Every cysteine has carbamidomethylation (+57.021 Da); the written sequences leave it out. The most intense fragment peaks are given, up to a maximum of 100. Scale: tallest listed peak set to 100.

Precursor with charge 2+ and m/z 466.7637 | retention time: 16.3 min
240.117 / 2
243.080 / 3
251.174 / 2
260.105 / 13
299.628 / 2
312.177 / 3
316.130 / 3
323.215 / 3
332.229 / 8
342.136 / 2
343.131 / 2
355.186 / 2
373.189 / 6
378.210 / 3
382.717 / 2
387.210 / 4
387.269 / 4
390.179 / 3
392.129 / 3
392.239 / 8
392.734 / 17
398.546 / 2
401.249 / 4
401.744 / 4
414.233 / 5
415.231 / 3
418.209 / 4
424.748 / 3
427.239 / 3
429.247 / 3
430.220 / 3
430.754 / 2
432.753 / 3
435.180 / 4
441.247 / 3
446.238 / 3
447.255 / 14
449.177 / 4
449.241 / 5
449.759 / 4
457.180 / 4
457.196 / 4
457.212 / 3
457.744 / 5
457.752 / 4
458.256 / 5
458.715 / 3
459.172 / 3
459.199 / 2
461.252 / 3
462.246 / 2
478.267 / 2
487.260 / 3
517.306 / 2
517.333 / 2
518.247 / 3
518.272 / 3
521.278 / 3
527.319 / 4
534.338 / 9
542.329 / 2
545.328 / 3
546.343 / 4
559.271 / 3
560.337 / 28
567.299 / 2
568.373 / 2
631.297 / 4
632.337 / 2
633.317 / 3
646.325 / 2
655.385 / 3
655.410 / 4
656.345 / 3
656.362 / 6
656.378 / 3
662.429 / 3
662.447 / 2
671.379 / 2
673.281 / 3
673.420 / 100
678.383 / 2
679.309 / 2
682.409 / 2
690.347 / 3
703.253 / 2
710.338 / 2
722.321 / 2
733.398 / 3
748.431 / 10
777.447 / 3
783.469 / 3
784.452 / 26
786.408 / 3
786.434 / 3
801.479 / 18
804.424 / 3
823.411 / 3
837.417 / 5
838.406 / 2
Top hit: MQLLDGKK [98%]
Chemical formula: C40H73N11O12S
Monoisotopic mass: 931.5161 Da
Mass error: -3.5 ppm
Bond coverage: 6 of 7
Assigned peaks:
* 243.080 = b2-NH3
* 260.105 = b2
* 332.229 = y3
* 373.189 = b3
* 392.239 = y7-H2O^2
* 392.734 = y7-NH3^2
* 401.249 = y7^2
* 414.233 = internal LDGK
* 429.247 = y4-H2O
* 447.255 = y4
* 458.256 = parent-NH3^2
* 542.329 = y5-H2O
* 560.337 = y5
* 655.410 = y6-H2O
* 673.420 = y6
* 783.469 = y7-H2O
* 784.452 = y7-NH3
* 786.408 = b7
* 801.479 = y7

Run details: This one is from Flavobacterium sp. F52. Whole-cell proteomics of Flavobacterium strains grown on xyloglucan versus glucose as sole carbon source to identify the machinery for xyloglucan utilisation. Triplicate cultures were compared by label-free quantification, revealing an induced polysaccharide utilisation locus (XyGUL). Experimental condition: material: whole cells; medium: minimal A medium with glucose. Cleavage enzyme: trypsin. Data were collected on Orbitrap Fusion.